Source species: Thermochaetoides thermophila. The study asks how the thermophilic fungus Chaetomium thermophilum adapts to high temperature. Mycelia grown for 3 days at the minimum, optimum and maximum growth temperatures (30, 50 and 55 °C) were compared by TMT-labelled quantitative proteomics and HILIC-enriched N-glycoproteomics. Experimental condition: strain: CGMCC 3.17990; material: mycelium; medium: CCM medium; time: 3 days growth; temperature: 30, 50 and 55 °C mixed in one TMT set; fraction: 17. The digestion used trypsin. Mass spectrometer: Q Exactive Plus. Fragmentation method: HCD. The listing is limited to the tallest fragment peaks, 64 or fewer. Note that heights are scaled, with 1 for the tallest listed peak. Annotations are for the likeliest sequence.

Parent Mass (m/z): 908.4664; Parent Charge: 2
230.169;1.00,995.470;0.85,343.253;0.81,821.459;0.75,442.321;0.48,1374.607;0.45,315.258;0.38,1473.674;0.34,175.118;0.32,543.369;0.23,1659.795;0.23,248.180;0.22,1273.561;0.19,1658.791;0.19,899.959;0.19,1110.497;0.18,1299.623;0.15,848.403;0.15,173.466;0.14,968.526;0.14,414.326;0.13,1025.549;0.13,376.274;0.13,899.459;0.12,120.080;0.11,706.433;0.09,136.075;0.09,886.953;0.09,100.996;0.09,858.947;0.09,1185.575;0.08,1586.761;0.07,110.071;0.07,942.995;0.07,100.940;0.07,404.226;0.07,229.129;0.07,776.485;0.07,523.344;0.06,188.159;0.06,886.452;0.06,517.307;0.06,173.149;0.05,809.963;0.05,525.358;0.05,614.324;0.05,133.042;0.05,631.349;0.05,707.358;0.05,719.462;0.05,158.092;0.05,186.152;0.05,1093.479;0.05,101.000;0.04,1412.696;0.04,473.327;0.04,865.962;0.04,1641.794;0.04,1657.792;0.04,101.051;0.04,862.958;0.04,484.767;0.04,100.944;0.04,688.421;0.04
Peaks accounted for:
mz,ion
175.12,y1 +R
404.23,y4 +SAA
517.31,y5 +I
631.35,y6 +N
848.40,y8 +GC(+57.02)
995.47,y9 +F
1110.50,y10 +D
1273.56,y11 +Y
1374.61,y12 +T
1473.67,y13 +V
343.25,b1 +(+229.16)-L
442.32,b2 +V
543.37,b3 +T
706.43,b4 +Y
821.46,b5 +D
968.53,b6 +F
1025.55,b7 +G
1185.58,b8 +C(+57.02)
1299.62,b9 +N
1412.70,b10 +I
158.09,y1-17
229.13,y2-17
614.32,y6-17
1093.48,y10-17
525.36,b3-18
688.42,b4-18
315.26,a1
414.33,a2
899.46,p-18^2+
899.96,p-17^2+
120.08,immonium F
133.04,immonium C(cam)
136.08,immonium Y
230.17,intact tag
Peptide candidates: {"(+229.16)-LVTYDFGC(+57.02)NISAAR": 0.99}
Mods: a TMT 6/10/11-plex tag on the N-terminus and carbamidomethylation on C8; Elemental formula: C77[13C]4H127N20[15N]O24S; Precursor mass error: -0.3 ppm; Explained intensity: 77%; Cleavages seen: 11 of 13; Protein's organism: Chaetomium thermophilum; Neutral mass: 1814.918 Da; Order not shown by the fragments: S11-A13